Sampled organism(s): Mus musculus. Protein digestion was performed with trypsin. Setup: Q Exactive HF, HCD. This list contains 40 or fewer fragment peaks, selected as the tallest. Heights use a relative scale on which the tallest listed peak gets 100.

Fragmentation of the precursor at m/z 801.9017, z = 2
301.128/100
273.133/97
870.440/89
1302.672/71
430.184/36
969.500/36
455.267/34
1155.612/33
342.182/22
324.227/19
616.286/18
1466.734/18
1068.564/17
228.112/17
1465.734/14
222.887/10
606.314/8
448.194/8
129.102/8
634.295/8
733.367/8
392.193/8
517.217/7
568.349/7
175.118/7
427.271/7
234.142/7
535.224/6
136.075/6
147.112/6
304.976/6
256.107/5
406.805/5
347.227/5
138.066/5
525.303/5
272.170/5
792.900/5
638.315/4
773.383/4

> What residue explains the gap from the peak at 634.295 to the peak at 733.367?
They sit 99.072 apart, and that matches valine (V) (residue mass 99.068).

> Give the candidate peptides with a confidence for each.
HYFSVVPGNVGSSPR
Conf.: firm, 99%

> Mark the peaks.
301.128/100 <b2>
273.133/97 <a2>
870.440/89 <y9>
1302.672/71 <y13>
430.184/36 <b3-H2O>
969.500/36 <y10>
455.267/34 <n/a>
1155.612/33 <y12>
342.182/22 <n/a>
324.227/19 <n/a>
616.286/18 <b5-H2O>
1466.734/18 <y14 isotope>
1068.564/17 <y11>
228.112/17 <n/a>
1465.734/14 <y14>
222.887/10 <n/a>
606.314/8 <n/a>
448.194/8 <b3>
129.102/8 <n/a>
634.295/8 <b5>
733.367/8 <b6>
392.193/8 <n/a>
517.217/7 <b4-H2O>
568.349/7 <n/a>
175.118/7 <y1>
427.271/7 <n/a>
234.142/7 <n/a>
535.224/6 <b4>
136.075/6 <immonium Y>
147.112/6 <n/a>
304.976/6 <n/a>
256.107/5 <n/a>
406.805/5 <n/a>
347.227/5 <n/a>
138.066/5 <n/a>
525.303/5 <n/a>
272.170/5 <y2>
792.900/5 <p-H2O^2>
638.315/4 <n/a>
773.383/4 <y8>

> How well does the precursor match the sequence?
m/z (calc) = 801.9048; error = -3.9 ppm.